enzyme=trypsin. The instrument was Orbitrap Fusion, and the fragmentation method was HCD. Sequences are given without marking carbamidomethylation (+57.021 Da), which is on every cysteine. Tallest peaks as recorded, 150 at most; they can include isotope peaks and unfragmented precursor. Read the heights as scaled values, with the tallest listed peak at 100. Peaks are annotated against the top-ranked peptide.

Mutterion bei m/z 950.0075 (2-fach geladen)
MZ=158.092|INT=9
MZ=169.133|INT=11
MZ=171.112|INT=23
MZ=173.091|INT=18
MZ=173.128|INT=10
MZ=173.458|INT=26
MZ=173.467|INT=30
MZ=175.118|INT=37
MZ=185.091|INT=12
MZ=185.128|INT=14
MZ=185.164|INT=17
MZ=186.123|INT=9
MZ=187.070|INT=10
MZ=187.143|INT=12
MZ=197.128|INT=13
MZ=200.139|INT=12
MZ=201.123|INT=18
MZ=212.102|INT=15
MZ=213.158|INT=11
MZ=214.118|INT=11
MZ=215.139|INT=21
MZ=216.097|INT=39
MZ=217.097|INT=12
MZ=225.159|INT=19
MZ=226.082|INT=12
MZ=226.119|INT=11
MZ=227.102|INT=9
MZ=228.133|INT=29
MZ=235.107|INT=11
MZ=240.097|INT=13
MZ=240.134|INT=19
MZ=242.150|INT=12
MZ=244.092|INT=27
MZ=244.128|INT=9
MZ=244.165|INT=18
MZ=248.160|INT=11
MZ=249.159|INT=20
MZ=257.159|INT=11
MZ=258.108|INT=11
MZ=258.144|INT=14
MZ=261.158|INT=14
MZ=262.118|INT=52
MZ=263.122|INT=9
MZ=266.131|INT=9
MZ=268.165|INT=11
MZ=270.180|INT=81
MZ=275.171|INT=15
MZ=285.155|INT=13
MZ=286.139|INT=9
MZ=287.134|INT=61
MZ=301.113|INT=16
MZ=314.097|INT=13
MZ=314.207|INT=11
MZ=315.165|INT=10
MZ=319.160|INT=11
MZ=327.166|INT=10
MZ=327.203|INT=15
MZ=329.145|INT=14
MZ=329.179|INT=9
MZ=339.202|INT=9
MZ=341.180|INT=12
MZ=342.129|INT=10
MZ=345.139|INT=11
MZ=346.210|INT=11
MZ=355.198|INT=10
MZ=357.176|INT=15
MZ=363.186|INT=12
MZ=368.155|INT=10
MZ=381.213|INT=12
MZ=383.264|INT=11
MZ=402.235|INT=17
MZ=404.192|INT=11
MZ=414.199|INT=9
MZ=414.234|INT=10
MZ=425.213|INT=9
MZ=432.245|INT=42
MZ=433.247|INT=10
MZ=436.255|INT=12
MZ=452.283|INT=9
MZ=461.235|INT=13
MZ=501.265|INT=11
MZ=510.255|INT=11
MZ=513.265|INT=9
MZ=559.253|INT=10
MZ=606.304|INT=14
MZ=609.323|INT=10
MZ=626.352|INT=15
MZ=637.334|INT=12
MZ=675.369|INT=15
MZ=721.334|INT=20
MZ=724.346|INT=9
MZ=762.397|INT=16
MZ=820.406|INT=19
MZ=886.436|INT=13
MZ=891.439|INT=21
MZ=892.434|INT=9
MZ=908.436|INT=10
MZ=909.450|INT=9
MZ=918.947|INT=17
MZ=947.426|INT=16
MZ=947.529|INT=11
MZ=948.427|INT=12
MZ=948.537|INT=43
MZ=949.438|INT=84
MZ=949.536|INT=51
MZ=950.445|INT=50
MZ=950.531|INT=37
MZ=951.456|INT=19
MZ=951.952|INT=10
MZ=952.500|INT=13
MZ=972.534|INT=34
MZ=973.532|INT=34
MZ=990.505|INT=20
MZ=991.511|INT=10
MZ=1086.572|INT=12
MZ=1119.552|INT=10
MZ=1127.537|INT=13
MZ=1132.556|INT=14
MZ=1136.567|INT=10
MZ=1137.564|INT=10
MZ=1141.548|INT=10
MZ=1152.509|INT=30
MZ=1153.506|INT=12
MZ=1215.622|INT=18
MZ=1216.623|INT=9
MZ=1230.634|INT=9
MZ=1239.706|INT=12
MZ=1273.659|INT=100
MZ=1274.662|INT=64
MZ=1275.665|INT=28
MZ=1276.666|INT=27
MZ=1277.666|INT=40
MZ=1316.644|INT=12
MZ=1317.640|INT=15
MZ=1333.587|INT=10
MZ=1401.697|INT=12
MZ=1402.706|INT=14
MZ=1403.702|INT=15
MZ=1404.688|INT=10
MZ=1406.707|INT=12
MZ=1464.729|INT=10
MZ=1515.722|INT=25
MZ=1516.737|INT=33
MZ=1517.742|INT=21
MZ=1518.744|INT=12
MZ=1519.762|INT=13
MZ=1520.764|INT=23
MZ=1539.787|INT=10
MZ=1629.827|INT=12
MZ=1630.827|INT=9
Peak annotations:
  171.11 b_2
  244.13 y_2-H2O
  270.18 b_3
  286.14 int AVD
  327.20 int VLN
  357.18 int LNE
  383.26 b_4
  606.30 y_5
  609.32 b_6-NH3
  626.35 b_6
  637.33 y_12++
  721.33 y_6
  820.41 y_7
  891.44 y_8
  990.51 y_9
  991.51 y_9 isotope
  1273.66 y_12
  1274.66 y_12 isotope
  1275.67 y_12 2nd isotope
  1276.67 y_12 3rd isotope
  1402.71 y_13
  1403.70 y_13 isotope
  1516.74 y_14
  1517.74 y_14 isotope
  1518.74 y_14 2nd isotope
  1629.83 y_15
  1630.83 y_15 isotope
Top hit: GIVLNEPSVVAVDTDKDK
Assignment confidence: 99%
Modifications: none | Monoisotopic mass: 1897.9997 Da | Error: +0.4 ppm | Explained intensity: 24% | Backbone bonds with an ion: 10 of 17 | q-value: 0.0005 | Neutral mass: 1898.000 Da